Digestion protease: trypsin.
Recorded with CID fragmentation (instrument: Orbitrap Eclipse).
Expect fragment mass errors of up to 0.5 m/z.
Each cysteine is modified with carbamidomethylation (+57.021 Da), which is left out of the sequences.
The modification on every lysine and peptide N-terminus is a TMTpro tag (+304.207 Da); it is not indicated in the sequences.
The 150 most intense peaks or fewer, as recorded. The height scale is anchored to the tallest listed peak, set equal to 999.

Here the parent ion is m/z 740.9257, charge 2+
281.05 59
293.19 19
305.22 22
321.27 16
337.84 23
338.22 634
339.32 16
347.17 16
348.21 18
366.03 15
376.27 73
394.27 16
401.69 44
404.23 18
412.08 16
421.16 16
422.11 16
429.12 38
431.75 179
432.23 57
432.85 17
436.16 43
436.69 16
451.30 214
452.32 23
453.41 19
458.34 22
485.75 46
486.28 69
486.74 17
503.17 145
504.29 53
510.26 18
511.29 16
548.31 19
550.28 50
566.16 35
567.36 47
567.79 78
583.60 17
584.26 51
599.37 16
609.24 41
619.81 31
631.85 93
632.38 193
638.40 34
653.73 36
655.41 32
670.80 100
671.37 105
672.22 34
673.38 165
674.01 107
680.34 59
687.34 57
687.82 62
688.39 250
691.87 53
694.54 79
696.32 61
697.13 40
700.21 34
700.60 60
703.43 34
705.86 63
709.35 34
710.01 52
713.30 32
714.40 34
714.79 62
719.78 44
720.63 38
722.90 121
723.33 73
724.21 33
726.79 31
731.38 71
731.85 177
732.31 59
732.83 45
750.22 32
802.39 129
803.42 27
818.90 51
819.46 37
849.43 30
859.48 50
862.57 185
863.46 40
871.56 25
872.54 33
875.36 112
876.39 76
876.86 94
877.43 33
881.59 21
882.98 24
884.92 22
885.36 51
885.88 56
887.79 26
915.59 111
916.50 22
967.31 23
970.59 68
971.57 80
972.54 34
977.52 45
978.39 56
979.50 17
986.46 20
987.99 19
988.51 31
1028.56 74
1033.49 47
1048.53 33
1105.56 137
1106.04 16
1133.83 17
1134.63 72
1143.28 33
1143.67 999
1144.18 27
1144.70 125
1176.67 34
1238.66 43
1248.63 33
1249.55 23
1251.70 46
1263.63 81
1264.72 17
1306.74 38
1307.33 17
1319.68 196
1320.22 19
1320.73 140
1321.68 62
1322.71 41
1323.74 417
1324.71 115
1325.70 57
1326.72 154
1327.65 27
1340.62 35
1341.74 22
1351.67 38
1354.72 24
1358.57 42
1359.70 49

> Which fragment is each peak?
338.22 [y2], 376.27 [b1], 436.16 [y3-NH3], 486.28 [b3-H2O], 632.38 [b4], 714.40 [b5-NH3], 731.38 [b5], 731.85 [precursor-H2O++], 802.39 [b6], 803.42 [b6 isotope], 849.43 [y7], 915.59 [b7], 916.50 [b7 isotope], 977.52 [y8], 1028.56 [b8], 1048.53 [y9], 1105.56 [y10], 1143.67 [b9], 1306.74 [b10]

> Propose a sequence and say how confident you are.
AGAQVALLDYR [99%]

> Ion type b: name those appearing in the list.
b1, b4, b5, b6, b7, b8, b9 and b10.

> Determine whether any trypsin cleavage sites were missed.
No missed sites.